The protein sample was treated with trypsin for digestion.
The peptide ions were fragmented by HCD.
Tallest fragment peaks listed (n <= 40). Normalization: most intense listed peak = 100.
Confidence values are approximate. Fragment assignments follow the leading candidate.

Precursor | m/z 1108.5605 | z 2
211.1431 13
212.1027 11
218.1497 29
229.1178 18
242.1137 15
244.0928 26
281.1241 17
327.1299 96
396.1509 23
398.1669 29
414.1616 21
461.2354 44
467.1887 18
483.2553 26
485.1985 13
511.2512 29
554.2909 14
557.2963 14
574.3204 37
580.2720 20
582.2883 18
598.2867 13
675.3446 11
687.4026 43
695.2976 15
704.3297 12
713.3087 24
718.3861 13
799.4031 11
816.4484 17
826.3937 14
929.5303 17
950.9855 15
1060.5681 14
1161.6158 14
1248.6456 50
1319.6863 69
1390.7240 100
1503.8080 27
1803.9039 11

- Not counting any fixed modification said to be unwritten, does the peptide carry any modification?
  No.

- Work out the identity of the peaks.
  212.1027 internal PGG; 218.1497 y2; 229.1178 b2; 242.1137 internal SPG; 244.0928 internal NE; 327.1299 internal PGGD; 398.1669 internal PGGDA; 461.2354 y4; 511.2512 internal PGGDAL; 557.2963 y5-NH3; 574.3204 y5; 687.4026 y6; 695.2976 b8-H2O; 713.3087 b8; 816.4484 y7; 826.3937 b9; 929.5303 y8; 950.9855 y19 2+; 1060.5681 y9; 1161.6158 y10; 1248.6456 y11; 1319.6863 y12; 1390.7240 y13; 1503.8080 y14; 1803.9039 y18

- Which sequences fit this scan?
  IDSPGGDALAASTMLELLNEAK (99%)

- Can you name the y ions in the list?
  y2, y4, y5, y6, y7, y8, y9, y10, y11, y12, y13, y14, y18 and y19.